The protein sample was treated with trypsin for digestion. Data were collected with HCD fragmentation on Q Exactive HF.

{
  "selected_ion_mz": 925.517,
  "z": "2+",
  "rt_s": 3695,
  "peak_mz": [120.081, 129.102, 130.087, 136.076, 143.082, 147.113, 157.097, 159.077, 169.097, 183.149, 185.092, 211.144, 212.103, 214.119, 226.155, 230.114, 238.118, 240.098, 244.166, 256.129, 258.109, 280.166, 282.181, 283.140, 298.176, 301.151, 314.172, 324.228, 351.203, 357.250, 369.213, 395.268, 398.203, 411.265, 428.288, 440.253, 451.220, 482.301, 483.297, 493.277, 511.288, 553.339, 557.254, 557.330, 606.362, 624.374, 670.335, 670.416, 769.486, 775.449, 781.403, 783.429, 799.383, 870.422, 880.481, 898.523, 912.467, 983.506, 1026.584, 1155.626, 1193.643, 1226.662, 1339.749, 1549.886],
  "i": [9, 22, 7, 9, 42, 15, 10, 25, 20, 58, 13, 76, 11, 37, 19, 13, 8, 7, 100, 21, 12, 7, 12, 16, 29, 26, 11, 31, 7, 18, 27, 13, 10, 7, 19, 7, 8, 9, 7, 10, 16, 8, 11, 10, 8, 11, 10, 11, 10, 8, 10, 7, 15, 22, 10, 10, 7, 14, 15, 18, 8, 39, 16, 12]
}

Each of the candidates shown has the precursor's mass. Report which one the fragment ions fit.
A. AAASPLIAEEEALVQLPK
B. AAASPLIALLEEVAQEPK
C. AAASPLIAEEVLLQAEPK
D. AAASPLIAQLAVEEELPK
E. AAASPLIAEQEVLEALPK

E, which is AAASPLIAEQEVLEALPK. The matched b and y ions number 15 for A, 13 for B, 14 for C, 14 for D and 20 for E.

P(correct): 99%
Annotated peaks: 129.102 y1-H2O, 130.087 y1-NH3, 143.082 b2, 147.113 y1, 157.097 SP-CO internal, 159.077 AS internal, 183.149 PL-CO internal, 185.092 SP internal, 211.144 PL internal, 212.103 AAS-H2O internal, 214.119 b3, 226.155 y2-H2O, 230.114 AAS internal, 238.118 ASP-H2O internal, 240.098 EQ-H2O internal, 244.166 y2, 256.129 ASP internal, 258.109 EQ internal, 280.166 SPL-H2O internal, 282.181 ALP internal, 283.140 b4-H2O, 298.176 SPL internal, 301.151 b4, 314.172 IAE internal, 324.228 PLI internal, 357.250 y3, 369.213 ASPL internal, 395.268 PLIA internal, 398.203 b5, 411.265 y4-NH3, 428.288 y4, 483.297 a6, 493.277 b6-H2O, 511.288 b6, 557.330 y5, 606.362 b7-H2O, 624.374 b7, 670.416 y6, 769.486 y7, 775.449 y14^2+, 898.523 y8, 1026.584 y9, 1155.626 y10, 1226.662 y11, 1339.749 y12, 1549.886 y14